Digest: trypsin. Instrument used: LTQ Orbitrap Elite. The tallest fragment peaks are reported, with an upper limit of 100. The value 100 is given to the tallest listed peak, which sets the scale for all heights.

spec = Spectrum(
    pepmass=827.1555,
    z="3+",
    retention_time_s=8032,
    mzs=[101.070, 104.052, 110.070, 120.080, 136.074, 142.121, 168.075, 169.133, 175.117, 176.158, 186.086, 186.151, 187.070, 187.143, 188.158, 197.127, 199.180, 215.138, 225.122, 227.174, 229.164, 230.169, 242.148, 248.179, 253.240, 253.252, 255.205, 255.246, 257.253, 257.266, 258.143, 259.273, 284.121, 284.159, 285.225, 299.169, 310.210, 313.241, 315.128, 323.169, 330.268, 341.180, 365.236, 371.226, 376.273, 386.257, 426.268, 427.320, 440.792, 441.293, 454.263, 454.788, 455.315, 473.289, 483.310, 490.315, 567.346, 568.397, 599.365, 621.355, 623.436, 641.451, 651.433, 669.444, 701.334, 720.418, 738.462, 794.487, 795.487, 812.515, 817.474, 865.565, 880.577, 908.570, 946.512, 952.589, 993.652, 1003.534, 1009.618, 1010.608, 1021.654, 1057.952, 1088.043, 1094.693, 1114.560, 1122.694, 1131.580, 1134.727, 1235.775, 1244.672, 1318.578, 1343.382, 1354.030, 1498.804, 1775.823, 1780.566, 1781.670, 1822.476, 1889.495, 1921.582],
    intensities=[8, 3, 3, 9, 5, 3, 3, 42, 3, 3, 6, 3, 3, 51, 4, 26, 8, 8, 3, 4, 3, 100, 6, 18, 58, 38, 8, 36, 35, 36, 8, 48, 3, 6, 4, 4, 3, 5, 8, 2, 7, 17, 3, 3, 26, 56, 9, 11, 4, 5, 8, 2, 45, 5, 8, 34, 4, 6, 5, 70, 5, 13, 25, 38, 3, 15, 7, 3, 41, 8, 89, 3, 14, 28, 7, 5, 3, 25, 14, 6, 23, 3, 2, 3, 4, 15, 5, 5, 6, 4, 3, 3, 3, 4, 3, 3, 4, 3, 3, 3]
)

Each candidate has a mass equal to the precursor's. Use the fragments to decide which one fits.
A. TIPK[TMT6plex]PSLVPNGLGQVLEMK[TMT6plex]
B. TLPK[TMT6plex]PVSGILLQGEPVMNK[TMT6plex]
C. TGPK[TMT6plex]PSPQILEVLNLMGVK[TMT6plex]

Candidate B: TLPK[TMT6plex]PVSGILLQGEPVMNK[TMT6plex].

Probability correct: 99%
Ions assigned: [(101.070, "immonium Q"), (104.052, "immonium M"), (187.143, "a2"), (197.127, "b2-H2O"), (215.138, "b2"), (230.169, "tag ion"), (258.143, "int. SGI"), (284.121, "int. GEP"), (284.159, "int. PVS"), (299.169, "int. LQG"), (315.128, "int. QGE"), (341.180, "int. PVSG"), (371.226, "int. SGIL"), (376.273, "y1"), (454.263, "int. PVSGI"), (473.289, "y2-NH3"), (490.315, "y2"), (567.346, "int. PVSGIL"), (568.397, "int. LPK[TMT6plex]"), (621.355, "y3"), (641.451, "a4"), (651.433, "b4-H2O"), (669.444, "b4"), (720.418, "y4"), (738.462, "int. PK[TMT6plex]PVS"), (795.487, "int. PK[TMT6plex]PVSG"), (817.474, "y5"), (865.565, "b6"), (946.512, "y6"), (952.589, "b7"), (1003.534, "y7"), (1009.618, "b8"), (1114.560, "y8-NH3"), (1122.694, "b9"), (1131.580, "y8"), (1235.775, "b10"), (1244.672, "y9")]